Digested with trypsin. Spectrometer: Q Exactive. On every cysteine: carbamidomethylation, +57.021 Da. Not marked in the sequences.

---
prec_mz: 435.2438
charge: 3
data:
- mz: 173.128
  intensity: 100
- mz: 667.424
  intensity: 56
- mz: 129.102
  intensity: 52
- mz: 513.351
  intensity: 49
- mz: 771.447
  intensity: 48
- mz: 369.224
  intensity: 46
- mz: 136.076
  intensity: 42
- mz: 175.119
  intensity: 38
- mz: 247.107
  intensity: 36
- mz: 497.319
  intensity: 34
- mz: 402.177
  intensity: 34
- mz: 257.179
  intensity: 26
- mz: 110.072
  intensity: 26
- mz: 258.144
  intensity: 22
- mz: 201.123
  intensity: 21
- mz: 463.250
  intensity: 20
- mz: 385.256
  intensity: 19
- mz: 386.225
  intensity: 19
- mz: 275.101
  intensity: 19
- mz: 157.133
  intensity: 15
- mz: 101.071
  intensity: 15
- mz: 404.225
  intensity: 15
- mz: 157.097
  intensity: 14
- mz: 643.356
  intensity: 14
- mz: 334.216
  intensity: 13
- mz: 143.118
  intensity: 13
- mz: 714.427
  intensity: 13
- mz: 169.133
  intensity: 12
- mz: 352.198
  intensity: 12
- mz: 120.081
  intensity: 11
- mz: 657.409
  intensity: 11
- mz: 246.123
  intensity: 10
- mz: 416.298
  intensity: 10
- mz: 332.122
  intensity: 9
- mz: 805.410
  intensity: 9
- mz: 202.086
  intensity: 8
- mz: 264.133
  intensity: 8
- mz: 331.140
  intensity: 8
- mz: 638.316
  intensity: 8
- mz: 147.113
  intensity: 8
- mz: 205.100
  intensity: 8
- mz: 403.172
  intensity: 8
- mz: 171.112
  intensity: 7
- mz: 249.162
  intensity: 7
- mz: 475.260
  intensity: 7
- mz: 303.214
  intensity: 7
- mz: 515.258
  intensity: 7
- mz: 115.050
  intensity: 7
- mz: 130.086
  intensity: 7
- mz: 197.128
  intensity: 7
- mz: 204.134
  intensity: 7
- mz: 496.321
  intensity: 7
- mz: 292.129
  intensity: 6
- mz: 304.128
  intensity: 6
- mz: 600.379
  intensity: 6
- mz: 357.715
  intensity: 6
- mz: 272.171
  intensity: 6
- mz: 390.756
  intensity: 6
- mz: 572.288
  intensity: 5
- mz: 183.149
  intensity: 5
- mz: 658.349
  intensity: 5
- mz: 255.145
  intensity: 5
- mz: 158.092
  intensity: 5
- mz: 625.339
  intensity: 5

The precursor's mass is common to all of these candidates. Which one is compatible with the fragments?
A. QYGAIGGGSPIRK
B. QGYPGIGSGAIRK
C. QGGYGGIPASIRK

QYGAIGGGSPIRK, listed as A.

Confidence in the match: near certain
Peak labels: y1-18 (129.102) | y4 (513.351) | y8 (771.447) | Y immonium (136.076) | b4-18 (402.177) | y4^2+ (257.179) | y8^2+ (386.225) | b2-17 (275.101) | a1 (101.071) | y7 (714.427) | y6 (657.409) | y3 (416.298) | b3-17 (332.122) | a2 (264.133) | b3-18 (331.140) | y1 (147.113) | y2 (303.214) | b5-18 (515.258) | y1-17 (130.086) | y4-17 (496.321) | b2 (292.129) | y5 (600.379) | y7^2+ (357.715) | b6-18 (572.288)